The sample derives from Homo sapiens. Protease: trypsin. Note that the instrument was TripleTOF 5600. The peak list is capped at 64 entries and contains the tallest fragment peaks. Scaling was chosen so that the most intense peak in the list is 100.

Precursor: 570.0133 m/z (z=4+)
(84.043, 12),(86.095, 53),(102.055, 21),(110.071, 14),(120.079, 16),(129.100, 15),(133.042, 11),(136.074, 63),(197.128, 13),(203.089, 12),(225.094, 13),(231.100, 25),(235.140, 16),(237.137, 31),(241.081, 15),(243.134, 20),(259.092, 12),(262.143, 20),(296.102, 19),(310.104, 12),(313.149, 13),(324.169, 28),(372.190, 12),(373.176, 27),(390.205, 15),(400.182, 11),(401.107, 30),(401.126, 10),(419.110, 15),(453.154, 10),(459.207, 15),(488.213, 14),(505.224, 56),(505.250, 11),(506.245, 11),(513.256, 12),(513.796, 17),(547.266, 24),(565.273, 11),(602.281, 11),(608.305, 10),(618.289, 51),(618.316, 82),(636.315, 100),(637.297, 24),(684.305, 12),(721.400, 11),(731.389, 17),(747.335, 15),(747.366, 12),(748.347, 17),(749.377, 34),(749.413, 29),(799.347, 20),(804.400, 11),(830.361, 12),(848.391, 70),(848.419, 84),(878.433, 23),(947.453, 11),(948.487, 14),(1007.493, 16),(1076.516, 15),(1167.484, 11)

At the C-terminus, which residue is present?
Lysine, symbol K.

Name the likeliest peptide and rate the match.
1. VHSPSGALEEC[Carbamidomethyl]YVTEIDQDK (almost certain)

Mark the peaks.
636.315: b7, 618.316: y5, 848.391: y7, 136.074: immonium Y, 505.224: y4, 86.095: immonium L/I, 618.289: b7-H2O, 237.137: b2, 749.413: b8, 324.169: b3, 373.176: y3-NH3, 231.100: int. TE, 547.266: b6-H2O, 878.433: b9, 102.055: immonium E, 243.134: int. LE, 262.143: y2, 731.389: b8-H2O, 1007.493: b10, 390.205: y3, 110.071: immonium H, 372.190: y3-H2O, 259.092: int. EE, 830.361: b15²⁺, 747.366: y6, 721.400: a8, 565.273: b6, 947.453: y8

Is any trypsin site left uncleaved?
No missed sites.

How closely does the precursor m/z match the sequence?
-1.1 ppm, based on a calculated m/z of 570.0139.

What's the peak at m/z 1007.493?
The signal at m/z 1007.493 corresponds to b10, namely the first 10 residues (VHSPSGALEE), charge 1+.